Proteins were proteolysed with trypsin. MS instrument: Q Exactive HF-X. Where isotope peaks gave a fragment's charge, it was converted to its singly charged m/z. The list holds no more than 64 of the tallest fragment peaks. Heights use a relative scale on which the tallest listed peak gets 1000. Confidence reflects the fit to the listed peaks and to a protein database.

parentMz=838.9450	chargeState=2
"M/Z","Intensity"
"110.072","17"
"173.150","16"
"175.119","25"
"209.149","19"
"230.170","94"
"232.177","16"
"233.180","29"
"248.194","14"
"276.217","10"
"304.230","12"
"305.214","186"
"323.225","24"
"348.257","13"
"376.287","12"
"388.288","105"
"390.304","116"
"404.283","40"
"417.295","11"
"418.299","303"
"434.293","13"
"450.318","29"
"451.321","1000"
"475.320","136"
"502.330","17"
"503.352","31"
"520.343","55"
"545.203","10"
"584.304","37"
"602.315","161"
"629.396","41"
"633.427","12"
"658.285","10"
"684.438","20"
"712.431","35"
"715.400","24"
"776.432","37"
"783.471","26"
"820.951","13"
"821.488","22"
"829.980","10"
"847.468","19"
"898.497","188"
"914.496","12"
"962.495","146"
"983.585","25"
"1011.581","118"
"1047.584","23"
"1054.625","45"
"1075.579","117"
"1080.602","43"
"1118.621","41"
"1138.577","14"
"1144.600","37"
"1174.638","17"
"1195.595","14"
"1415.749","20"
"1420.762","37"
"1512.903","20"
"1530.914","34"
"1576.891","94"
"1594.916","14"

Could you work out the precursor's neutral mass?
1675.875 Da; that is (m/z − 1.00728) times 2.

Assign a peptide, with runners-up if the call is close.
[TMTpro]-LGPGM[Oxidation]ADIC[Trioxidation]K[TMTpro], fairly high, 85%; alternatively [TMTpro]-LGP[Oxidation]GMADIC[Trioxidation]K[TMTpro], very low, 5%

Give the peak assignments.
- y1, 451.321
- b1, 418.299
- b7-CH4SO, 898.497
- whole tag, 305.214
- y2, 602.315
- b7, 962.495
- b2, 475.320
- b8-CH4SO, 1011.581
- b8, 1075.579
- a1, 390.304
- b4, 629.396
- y2-H2O, 584.304
- b5, 776.432
- b5-CH4SO, 712.431
- b6-CH4SO, 783.471
- y3, 715.400
- a8, 1047.584
- b6, 847.468
- y8-CH4SO, 1138.577
- y9-CH4SO, 1195.595
- y1-NH3, 434.293

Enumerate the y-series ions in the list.
y1, y2 and y3.